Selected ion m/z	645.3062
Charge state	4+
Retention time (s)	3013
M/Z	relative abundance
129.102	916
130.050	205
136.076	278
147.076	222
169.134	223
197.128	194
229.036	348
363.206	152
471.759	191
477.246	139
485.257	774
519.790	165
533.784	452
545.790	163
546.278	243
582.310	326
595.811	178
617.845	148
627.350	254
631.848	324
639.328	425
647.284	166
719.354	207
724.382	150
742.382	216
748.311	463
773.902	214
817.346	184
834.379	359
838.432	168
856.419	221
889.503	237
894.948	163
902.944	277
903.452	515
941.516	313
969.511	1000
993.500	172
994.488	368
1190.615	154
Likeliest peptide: KRLNDN(deam)GGLPPVSVDTEESHDSNP (85%)
Monoisotopic mass: 2577.1943 Da; Bonds covered: 7 of 23; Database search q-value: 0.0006; From protein: Isoform 2 of Neuronal-specific septin-3 (SEPTIN3, Q9UH03-2); Species: Homo sapiens; Observed mass: 2577.196 Da; Order not shown by the fragments: K1-D5, S13-P24
Matched peaks:
- b9, 969.511
- b9++, 485.257
- y14-NH3++, 748.311
- b10++, 533.784
- b11++, 582.310
- b12++, 631.848
- a9, 941.516
- b5, 627.350
- b8, 856.419
- b6, 742.382
- b15-NH3++, 773.902
- b6-H2O, 724.382

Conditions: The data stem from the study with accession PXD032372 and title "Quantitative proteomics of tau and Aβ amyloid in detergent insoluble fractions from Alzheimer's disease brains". The biological source of the sample is Homo sapiens. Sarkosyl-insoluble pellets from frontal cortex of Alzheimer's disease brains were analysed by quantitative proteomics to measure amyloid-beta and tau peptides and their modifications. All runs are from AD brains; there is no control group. Recorded for this sample: material: frontal cortex; clinical group: Alzheimer's disease. Protease for the digest: Lys-N. Note that the data were acquired on Orbitrap Eclipse with HCD fragmentation.